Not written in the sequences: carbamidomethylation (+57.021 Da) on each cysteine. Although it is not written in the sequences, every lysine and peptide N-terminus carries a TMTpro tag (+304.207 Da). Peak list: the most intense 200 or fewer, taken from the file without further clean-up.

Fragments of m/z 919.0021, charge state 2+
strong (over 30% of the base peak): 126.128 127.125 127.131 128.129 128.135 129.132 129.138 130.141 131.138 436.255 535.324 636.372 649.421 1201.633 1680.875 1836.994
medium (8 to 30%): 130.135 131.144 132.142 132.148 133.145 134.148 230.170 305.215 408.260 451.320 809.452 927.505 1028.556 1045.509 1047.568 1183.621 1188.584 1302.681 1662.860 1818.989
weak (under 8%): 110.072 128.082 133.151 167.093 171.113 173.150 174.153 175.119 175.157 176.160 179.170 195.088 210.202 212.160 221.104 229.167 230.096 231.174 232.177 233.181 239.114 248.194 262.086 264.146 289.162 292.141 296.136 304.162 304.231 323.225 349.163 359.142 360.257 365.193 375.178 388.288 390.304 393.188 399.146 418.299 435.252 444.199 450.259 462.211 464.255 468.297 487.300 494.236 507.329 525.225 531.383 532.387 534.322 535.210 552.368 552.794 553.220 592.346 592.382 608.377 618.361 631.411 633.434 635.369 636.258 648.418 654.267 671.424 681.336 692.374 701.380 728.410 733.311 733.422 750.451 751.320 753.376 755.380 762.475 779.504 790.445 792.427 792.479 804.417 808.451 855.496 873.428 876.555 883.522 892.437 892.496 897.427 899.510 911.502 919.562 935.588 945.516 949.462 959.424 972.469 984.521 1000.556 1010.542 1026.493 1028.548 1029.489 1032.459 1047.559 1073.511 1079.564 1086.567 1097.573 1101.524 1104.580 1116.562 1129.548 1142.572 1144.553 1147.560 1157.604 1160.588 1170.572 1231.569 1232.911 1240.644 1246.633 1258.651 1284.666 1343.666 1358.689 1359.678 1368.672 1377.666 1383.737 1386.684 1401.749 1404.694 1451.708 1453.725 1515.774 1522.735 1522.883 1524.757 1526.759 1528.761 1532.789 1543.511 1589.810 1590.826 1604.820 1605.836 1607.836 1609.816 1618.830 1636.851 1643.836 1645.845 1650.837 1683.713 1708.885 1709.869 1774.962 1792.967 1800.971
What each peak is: y1+ +K (451.320); y2+ +T (552.368); y3+ +P (649.421); y4+ +C (809.452); y6+ +HT (1047.559); y7+ +G (1104.580); y7++ (552.794); y8+ +P (1201.633); y9+ +T (1302.681); y10+ +V (1401.749); y10++ (701.380); b1+ +M (436.255); b2+ +V (535.324); b3+ +T (636.372); b4+ +P (733.422); b5+ +G (790.445); b6+ +H (927.505); b6++ (464.255); b7+ +T (1028.556); b8+ +C (1188.584); b10+ +PT (1386.684); y3-H2O+ (631.411); y4-NH3+ (792.427); y5-H2O+ (892.496); y7-H2O+ (1086.567); y8-H2O+ (1183.621); y9-H2O+ (1284.666); y10-H2O+ (1383.737); y10-H2O++ (692.374); b3-H2O+ (618.361); b7-H2O+ (1010.542); b8-H2O+ (1170.572); b10-H2O+ (1368.672); a1+ (408.260); a2+ (507.329); a3+ (608.377); a6+ (899.510); a7+ (1000.556); a8+ (1160.588); a10+ (1358.689); precursor+ (1836.994); GH-CO internal (167.093); GH internal (195.088); HT-H2O internal (221.104); HT internal (239.114); TC internal (262.086); PGH internal (292.141); GHT internal (296.136); TPGH internal (393.188); HTC internal (399.146); PGHTC internal (553.220); immonium H (110.072); intact tag (305.215); reporter ion (126.128); reporter ion (127.125); reporter ion (127.131); reporter ion (128.129); reporter ion (128.135); reporter ion (129.132); reporter ion (129.138); reporter ion (130.135); reporter ion (130.141); reporter ion (131.138); reporter ion (131.144); reporter ion (132.142); reporter ion (132.148); reporter ion (133.145); reporter ion (133.151); reporter ion (134.148)
Candidates: {"MVTPGHTCPTK": 0.99}
Theoretical neutral mass: 1835.9883 Da
Error: +0.7 ppm
Explained intensity: 75%
Cleavages seen: 10 of 10
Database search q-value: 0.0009
Protein: Fructose-bisphosphate aldolase (ALDOC, A0A9F2RCU9)
Protein positions: 242-252

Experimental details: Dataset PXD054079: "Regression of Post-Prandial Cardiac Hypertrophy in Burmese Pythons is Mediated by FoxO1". Biological source: Python bivittatus. Sample details: material: heart ventricle tissue; mixed: pooled feeding timepoints (TMT multiplex). The digestion used trypsin. The instrument in this experiment was Q Exactive HF-X. Peaks come from MaxQuant's processed lists, in which most multiply charged fragments are given as 1+.